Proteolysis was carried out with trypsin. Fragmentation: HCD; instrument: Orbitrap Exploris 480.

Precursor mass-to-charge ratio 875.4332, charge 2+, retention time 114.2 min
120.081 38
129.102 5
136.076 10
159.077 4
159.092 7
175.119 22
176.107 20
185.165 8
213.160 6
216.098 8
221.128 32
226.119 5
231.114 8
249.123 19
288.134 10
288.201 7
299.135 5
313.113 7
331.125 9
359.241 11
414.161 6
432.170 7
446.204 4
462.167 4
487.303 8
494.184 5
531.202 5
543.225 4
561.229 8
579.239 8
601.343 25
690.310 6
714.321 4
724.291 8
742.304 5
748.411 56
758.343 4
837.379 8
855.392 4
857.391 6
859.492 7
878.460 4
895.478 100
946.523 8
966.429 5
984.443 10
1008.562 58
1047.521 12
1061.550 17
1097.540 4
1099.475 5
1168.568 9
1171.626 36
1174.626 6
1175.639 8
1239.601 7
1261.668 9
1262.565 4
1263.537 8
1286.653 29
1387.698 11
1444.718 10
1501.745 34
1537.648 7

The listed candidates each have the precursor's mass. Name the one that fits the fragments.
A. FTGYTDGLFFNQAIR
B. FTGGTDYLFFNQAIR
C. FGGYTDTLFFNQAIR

Candidate B.

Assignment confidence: near certain
Peak labels: imm(F) (120.08) | imm(Y) (136.08) | internal-TG (159.08) | y1 (175.12) | internal-TGG (216.10) | a2 (221.13) | b2-H2O (231.11) | b2 (249.12) | b3-H2O (288.13) | y2 (288.20) | internal-GGTD (331.13) | y3 (359.24) | b5-H2O (446.20) | y4 (487.30) | b6-H2O (561.23) | b6 (579.24) | y5 (601.34) | b7-H2O (724.29) | b7 (742.30) | y6 (748.41) | b8-H2O (837.38) | b8 (855.39) | y7-NH3 (878.46) | y7 (895.48) | b9-H2O (984.44) | y8 (1008.56) | y9 (1171.63) | y10 (1286.65) | y11 (1387.70) | y12 (1444.72) | y13 (1501.75)